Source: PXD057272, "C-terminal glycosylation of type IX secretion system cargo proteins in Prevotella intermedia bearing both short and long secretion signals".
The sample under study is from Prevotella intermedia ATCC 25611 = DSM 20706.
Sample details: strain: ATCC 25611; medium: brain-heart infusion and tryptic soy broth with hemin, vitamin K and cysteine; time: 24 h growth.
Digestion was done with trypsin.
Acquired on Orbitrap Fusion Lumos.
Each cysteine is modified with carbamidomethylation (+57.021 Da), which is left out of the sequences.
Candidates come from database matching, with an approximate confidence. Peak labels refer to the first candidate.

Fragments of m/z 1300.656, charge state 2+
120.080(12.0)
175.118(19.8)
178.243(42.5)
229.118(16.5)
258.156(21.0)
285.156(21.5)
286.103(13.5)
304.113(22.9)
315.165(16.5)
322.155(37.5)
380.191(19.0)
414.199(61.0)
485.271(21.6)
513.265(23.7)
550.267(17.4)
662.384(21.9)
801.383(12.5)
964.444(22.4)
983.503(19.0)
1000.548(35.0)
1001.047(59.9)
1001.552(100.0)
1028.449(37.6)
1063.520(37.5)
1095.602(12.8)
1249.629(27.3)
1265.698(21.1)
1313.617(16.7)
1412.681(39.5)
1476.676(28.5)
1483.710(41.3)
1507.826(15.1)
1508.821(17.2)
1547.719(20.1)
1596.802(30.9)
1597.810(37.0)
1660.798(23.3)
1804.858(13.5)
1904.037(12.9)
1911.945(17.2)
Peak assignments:
* 175.118 = y1 +R
* 322.155 = y2 +M(ox)
* 550.267 = y4 +ID
* 1028.449 = y8
* 1313.617 = y11 +SVV
* 1476.676 = y12 +Y
* 1547.719 = y13 +A
* 1660.798 = y14 +L
* 229.118 = b2 +DL
* 414.199 = b4 +QG
* 513.265 = b5 +V
* 258.156 = y2-64
* 801.383 = y7-64
* 964.444 = y8-64
* 1063.520 = y9-64
* 1412.681 = y12-64
* 1483.710 = y13-64
* 1596.802 = y14-64
* 485.271 = a5
* 285.156 = int QGV
* 315.165 = int INS
* 1597.810 = y14-64 13C
Possible sequences:
  DLQGVINSLLAYSVVYNSNIDM(ox)R | 99%
Modified residues: oxidation on M22 | Monoisotopic mass: 2599.2952 Da | Explained intensity: 56% | Bond coverage: 11 of 22 | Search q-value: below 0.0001 | Protein's organism: Prevotella intermedia | Neutral mass: 2599.297 Da | Order not shown by the fragments: D1-L2, Q3-G4, I6-L9, S13-V15, Y16-N19, I20-D21